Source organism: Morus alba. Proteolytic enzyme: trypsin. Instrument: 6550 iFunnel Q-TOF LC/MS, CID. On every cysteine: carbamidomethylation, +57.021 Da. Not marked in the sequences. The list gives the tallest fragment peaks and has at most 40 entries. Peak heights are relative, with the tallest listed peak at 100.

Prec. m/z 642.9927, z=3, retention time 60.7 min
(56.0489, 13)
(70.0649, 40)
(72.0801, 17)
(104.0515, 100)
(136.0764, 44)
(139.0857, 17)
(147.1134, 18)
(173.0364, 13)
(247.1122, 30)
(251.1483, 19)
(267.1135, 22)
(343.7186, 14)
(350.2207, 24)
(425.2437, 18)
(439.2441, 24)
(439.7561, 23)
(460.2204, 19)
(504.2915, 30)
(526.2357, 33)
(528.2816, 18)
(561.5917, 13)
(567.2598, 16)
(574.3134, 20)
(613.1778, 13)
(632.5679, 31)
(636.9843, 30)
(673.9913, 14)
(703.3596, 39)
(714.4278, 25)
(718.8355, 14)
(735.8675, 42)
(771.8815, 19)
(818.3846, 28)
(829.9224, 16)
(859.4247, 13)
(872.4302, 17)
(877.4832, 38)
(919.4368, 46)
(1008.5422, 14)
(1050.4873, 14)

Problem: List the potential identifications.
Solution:
1. IHVPGPLYMTDEEAAGVK, 99%

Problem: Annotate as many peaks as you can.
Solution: 70.0649 (imm. P); 72.0801 (imm. V); 104.0515 (imm. M); 136.0764 (imm. Y); 147.1134 (y1); 251.1483 (b2); 350.2207 (b3); 439.2441 (b8++); 460.2204 (y9++); 504.2915 (b5); 528.2816 (internal PGPLY); 574.3134 (y6); 636.9843 (parent-H2O+++); 703.3596 (y7); 714.4278 (b7); 818.3846 (y8); 829.9224 (y16-H2O++); 877.4832 (b8); 919.4368 (y9); 1008.5422 (b9); 1050.4873 (y10)

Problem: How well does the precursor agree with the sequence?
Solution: The calculated m/z comes out at 642.9925, for an error of +0.3 ppm.